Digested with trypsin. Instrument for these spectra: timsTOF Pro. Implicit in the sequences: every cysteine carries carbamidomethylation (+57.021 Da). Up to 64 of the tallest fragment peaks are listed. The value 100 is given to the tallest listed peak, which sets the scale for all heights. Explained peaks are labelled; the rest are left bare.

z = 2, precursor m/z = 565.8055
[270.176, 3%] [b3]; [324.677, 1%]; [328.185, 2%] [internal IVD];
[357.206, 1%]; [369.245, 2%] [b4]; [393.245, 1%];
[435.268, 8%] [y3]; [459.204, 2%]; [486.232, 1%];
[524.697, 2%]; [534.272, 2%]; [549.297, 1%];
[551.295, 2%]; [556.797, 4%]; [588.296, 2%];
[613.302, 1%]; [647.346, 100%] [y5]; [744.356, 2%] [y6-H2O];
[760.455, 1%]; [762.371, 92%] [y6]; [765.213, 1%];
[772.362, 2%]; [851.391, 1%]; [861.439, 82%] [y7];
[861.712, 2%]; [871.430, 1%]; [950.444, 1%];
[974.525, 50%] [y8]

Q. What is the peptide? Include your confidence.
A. GVIVDPDLFR
Confidence in the match: near certain, 99%